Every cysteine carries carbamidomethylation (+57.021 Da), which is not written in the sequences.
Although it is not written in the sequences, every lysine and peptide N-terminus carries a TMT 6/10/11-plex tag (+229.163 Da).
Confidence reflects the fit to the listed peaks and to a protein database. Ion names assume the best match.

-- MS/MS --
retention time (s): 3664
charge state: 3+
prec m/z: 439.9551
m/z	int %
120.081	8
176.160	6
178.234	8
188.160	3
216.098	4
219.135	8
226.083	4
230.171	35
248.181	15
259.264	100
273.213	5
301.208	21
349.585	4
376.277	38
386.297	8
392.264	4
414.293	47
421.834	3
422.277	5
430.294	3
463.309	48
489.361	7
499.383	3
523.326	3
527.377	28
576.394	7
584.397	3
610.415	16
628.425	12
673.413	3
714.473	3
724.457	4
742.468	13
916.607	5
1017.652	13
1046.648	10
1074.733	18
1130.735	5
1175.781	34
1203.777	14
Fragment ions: y1 376.277, y2 463.309, y3 576.394, y7 1017.652, b1 301.208, b2 414.293, b3 527.377, b4 628.425, b5 742.468, y4-NH3 673.413, b4-H2O 610.415, b5-H2O 724.457, a1 273.213, a2 386.297, a3 499.383, a5 714.473, int(TN) 216.098, cleaved tag 230.171
Proposed peptide: AILTNLSK [0.99]
Modifications: only the fixed ones; Molecular formula: C54[13C]8H110N12[15N]2O16; Calculated mass: 1316.8433 Da; Mass error: +0.1 ppm; Share of listed intensity explained: 54%; Bonds covered: 7 of 7; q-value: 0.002; Species: Bacillus subtilis; Residues the ladder does not order: none

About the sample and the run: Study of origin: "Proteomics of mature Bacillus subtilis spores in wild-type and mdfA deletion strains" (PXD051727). The sample comes from Bacillus subtilis PY79. Experimental condition: strain: PY79; material: mature spores; extract: high pH reversed-phase peptide fraction; fraction: 7. Digestion of the proteins employed trypsin. The data come from Orbitrap Fusion.